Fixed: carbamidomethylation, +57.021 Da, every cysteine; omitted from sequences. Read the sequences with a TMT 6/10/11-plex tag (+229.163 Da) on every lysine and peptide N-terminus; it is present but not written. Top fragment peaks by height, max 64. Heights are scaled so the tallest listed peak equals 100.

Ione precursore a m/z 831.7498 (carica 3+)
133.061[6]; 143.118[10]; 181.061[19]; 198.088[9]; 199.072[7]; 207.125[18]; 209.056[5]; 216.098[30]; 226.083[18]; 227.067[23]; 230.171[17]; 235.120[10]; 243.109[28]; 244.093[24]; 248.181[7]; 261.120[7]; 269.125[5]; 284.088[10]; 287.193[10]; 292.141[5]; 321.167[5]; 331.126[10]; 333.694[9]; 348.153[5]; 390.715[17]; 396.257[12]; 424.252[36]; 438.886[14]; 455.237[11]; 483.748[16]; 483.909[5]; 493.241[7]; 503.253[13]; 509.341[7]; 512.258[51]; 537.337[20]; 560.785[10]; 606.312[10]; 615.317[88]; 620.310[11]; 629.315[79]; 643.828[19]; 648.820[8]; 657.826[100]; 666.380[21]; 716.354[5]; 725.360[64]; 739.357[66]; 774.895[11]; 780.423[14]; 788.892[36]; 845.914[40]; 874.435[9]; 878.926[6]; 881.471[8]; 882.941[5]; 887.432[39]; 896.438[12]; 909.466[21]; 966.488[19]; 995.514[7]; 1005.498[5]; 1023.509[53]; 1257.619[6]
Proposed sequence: GHLENEGGPHGYVNTLAVASQN
P(correct): 99%
Calculated mass: 2492.2247 Da
Precursor error: +1.1 ppm
Explained intensity: 72%
Bonds covered: 18 of 21
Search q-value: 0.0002
Precursor neutral mass: 2492.228 Da
Peak assignments: y1 (133.061) | internal-NT-H2O (198.088) | internal-PH-CO (207.125) | internal-NT (216.098) | cleaved tag (230.171) | internal-PH (235.120) | y2-H2O (243.109) | y2-NH3 (244.093) | y2 (261.120) | b1 (287.193) | internal-GPH (292.141) | y3-NH3 (331.126) | b4++ (333.694) | y3 (348.153) | b5++ (390.715) | a2 (396.257) | b2 (424.252) | b6++ (455.237) | b7++ (483.748) | b8-H2O++ (503.253) | a3 (509.341) | b8++ (512.258) | b3 (537.337) | b9++ (560.785) | b10-H2O++ (620.310) | b10++ (629.315) | b11-H2O++ (648.820) | b11++ (657.826) | b4 (666.380) | b12++ (739.357) | b5 (780.423) | b13++ (788.892) | b14++ (845.914) | a6 (881.471) | b15-H2O++ (887.432) | b15++ (896.438) | b6 (909.466) | b7 (966.488) | a8 (995.514) | b8-H2O (1005.498) | b8 (1023.509) | b10 (1257.619)

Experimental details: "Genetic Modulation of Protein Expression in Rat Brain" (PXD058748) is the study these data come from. Organism: Rattus norvegicus. Sample details: material: whole brain. The sample was digested using trypsin. Mass spectrometer: Orbitrap Fusion. Fragmentation method: HCD.